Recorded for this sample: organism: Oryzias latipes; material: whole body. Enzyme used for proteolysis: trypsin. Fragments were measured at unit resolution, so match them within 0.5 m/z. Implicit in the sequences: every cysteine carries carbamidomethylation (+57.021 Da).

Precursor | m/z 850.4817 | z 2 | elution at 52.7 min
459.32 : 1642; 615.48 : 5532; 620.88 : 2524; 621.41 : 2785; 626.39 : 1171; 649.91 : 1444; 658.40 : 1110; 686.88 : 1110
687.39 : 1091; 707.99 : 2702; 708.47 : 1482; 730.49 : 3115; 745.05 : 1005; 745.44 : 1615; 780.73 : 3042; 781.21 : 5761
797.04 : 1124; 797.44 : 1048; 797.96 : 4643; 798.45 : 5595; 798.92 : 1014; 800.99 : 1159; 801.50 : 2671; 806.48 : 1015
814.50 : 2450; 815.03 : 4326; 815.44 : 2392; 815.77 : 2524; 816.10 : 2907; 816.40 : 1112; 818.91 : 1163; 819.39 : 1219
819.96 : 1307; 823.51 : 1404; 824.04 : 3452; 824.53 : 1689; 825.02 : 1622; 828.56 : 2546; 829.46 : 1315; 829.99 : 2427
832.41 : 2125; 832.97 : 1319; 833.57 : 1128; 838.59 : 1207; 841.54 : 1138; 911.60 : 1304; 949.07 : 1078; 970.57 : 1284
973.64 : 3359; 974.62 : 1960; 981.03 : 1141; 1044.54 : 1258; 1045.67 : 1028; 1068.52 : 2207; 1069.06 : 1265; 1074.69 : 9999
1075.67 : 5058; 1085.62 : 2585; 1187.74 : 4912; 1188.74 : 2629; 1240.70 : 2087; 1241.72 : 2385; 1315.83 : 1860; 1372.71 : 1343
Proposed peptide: VGEVQITKDDTLLLR (confident, 99%)
Formula: C74H130N20O25; Precursor error: -1.6 ppm; Matched intensity: 37%; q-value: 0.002; Precursor neutral mass: 1698.949 Da
Labelled peaks:
mz,ion
615.48,y5
626.39,b6
658.40,y11^2
707.99,y12^2
730.49,y6
800.99,y14^2
838.59,b8-17
841.54,precursor-18^2
970.57,b9
973.64,y8
974.62,y8 M+1
1068.52,b10-17
1074.69,y9
1075.67,y9 M+1
1085.62,b10
1187.74,y10
1188.74,y10 M+1
1315.83,y11